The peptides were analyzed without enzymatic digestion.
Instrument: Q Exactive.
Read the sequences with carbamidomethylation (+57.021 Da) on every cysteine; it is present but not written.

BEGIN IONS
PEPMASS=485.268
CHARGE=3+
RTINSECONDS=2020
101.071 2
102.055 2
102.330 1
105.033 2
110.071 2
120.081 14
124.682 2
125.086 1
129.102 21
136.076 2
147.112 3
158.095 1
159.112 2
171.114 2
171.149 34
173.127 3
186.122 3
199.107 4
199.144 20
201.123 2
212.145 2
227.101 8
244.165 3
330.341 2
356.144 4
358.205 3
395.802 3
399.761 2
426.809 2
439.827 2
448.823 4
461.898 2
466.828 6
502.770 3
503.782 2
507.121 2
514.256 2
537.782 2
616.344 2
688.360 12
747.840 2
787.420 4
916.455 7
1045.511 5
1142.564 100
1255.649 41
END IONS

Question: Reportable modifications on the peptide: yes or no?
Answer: None to report.

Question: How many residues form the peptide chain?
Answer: 13 residues long.

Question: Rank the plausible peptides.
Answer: VVLPEEVSKDNPK
Confidence in the match: firm, 99%

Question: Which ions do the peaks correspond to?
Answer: y10 = 1142.56, y11 = 1255.65, a2 = 171.15, y1-H2O = 129.10, b2 = 199.14, y6 = 688.36, int(PE) = 227.10, y9 = 1045.51, y7 = 787.42, int(PE-CO) = 199.11, int(PEE) = 356.14, y2 = 244.17, y3 = 358.21, y1 = 147.11, y9-H2O²⁺ = 514.26, E immonium = 102.06